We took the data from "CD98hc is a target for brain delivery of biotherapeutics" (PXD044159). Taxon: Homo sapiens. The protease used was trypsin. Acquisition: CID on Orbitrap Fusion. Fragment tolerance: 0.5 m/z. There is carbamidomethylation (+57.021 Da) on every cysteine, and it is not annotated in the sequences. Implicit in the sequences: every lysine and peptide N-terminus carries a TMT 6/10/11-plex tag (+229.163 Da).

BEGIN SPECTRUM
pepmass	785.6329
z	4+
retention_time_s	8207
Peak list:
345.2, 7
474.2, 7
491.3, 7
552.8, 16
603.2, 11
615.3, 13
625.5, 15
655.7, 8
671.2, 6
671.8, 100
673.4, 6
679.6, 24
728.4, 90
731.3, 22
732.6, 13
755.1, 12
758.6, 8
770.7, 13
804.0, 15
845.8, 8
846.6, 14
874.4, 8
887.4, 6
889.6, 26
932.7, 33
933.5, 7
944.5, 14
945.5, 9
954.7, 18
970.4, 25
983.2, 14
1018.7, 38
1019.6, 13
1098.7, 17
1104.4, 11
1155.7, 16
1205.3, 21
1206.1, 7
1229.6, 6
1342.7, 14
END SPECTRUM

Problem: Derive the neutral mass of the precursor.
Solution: Multiplying (m/z − 1.00728) by 4 gives a neutral mass of 3138.502 Da.

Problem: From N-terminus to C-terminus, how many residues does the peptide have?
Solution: The peptide is 28 residues long.

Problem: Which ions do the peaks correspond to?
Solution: y3 = 345.2, y4 = 474.2, y5 = 603.2, y6 = 731.3, y8 = 887.4, y10 = 1104.4, y10(2+) = 552.8, b14(2+) = 845.8, b15(2+) = 874.4, b16(2+) = 954.7, b17(2+) = 983.2, b18(2+) = 1018.7, b19(2+) = 1098.7, b21(2+) = 1155.7, b22(2+) = 1205.3, y9 or y18(2+) = 944.5

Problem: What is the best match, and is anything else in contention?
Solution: LGQLEGLLQAHGDEGCGACGGVQEELGR (0.99)

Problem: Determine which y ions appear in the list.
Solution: y3, y4, y5, y6, y8 and y10.

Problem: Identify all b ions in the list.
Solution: b14, b15, b16, b17, b18, b19, b21 and b22.